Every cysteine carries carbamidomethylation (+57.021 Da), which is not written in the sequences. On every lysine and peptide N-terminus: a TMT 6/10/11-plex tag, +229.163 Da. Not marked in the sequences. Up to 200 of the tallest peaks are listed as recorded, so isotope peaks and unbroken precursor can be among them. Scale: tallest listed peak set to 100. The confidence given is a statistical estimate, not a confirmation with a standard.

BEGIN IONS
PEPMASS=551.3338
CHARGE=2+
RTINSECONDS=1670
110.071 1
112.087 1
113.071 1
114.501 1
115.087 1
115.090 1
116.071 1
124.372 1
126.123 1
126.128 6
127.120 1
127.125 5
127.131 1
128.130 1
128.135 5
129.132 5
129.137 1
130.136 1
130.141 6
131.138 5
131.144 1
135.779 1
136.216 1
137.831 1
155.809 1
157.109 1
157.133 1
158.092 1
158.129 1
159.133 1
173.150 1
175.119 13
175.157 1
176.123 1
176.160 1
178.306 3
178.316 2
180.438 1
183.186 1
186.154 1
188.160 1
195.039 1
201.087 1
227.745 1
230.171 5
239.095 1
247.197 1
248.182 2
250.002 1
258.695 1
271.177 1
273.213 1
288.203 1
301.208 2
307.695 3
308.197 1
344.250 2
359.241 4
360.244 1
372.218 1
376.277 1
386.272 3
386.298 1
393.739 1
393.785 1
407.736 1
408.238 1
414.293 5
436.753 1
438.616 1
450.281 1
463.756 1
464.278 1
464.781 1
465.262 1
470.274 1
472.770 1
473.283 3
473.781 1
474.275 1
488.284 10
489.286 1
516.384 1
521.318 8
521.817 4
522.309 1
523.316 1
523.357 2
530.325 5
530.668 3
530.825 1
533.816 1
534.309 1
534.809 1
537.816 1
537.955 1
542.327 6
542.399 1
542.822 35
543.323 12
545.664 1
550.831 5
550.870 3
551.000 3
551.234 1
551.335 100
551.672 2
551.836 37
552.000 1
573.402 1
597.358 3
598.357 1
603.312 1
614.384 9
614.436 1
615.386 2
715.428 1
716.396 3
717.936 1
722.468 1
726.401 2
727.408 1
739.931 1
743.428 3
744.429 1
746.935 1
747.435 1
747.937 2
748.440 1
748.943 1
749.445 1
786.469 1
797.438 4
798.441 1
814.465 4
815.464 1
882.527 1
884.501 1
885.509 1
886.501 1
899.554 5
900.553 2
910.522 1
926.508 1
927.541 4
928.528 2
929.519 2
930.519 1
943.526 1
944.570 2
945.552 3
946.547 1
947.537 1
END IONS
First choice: RLDEALR (95%)
PTMs: only the fixed ones | Molecular formula: C44[13C]4H85N14[15N]O14 | Calculated mass: 1100.6505 Da | Precursor error: +2.3 ppm | Order taken from the database: none
Peak assignments:
m/z 175.119: y1+
m/z 288.203: y2+
m/z 359.241: y3+
m/z 488.284: y4+
m/z 603.312: y5+
m/z 716.396: y6+
m/z 386.272: b1+
m/z 614.384: b3+
m/z 743.428: b4+
m/z 372.218: b4++
m/z 814.465: b5+
m/z 407.736: b5++
m/z 927.541: b6+
m/z 464.278: b6++
m/z 157.109: y1-H2O+
m/z 158.092: y1-NH3+
m/z 271.177: y2-NH3+
m/z 470.274: y4-H2O+
m/z 597.358: b3-NH3+
m/z 726.401: b4-NH3+
m/z 797.438: b5-NH3+
m/z 910.522: b6-NH3+
m/z 715.428: a4+
m/z 786.469: a5+
m/z 899.554: a6+
m/z 542.327: precursor-H2O++
m/z 542.822: precursor-NH3++
m/z 551.335: precursor++
m/z 201.087: int. EA
m/z 112.087: immonium R-NH3
m/z 230.171: intact tag
m/z 126.123: reporter ion
m/z 126.128: reporter ion
m/z 127.120: reporter ion
m/z 127.125: reporter ion
m/z 127.131: reporter ion
m/z 128.130: reporter ion
m/z 128.135: reporter ion
m/z 129.132: reporter ion
m/z 129.137: reporter ion
m/z 130.136: reporter ion
m/z 130.141: reporter ion
m/z 131.138: reporter ion
m/z 131.144: reporter ion
m/z 176.123: y1+ 13C
m/z 360.244: y3+ 13C
m/z 408.238: b5++ 13C
m/z 464.781: b6++ 13C
m/z 489.286: y4+ 13C
m/z 543.323: precursor-NH3++ 13C
m/z 551.836: precursor++ 13C
m/z 598.357: b3-NH3+ 13C
m/z 615.386: b3+ 13C
m/z 727.408: b4-NH3+ 13C
m/z 744.429: b4+ 13C
m/z 798.441: b5-NH3+ 13C
m/z 815.464: b5+ 13C
m/z 900.553: a6+ 13C

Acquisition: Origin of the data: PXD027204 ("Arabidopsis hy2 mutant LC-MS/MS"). Source species: Arabidopsis thaliana. The sample: strain: Col-4; material: seedlings; genotype: wild type; medium: half-strength Murashige and Skoog, 1% sucrose, agar; fraction: 5. The protease here was trypsin. The measurements used Orbitrap Fusion Lumos as the mass spectrometer and HCD for fragmentation.